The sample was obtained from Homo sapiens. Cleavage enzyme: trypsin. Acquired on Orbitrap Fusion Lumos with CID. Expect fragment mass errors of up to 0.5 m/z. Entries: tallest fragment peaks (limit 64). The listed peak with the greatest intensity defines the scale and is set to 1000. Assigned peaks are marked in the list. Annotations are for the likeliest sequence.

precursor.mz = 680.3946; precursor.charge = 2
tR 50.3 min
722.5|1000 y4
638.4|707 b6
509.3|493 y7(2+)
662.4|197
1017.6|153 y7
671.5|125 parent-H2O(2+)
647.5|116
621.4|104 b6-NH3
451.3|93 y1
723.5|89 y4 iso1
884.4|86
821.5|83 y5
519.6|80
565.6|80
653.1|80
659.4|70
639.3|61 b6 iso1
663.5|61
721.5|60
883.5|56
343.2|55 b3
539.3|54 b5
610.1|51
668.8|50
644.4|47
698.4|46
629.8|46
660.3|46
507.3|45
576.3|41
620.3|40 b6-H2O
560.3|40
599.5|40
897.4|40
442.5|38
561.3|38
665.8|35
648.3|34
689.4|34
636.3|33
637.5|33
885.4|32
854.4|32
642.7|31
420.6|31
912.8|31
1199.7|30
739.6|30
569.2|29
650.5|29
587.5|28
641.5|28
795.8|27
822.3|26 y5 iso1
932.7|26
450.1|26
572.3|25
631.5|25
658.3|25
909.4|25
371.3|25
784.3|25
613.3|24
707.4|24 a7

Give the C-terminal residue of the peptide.
Lysine, i.e. K.

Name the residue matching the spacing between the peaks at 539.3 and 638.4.
A difference of 99.1 is observed; it matches valine (V), residue mass 99.1.

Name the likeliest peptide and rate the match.
1. NDLPVVPSSK(+304.21) (firm, 99%)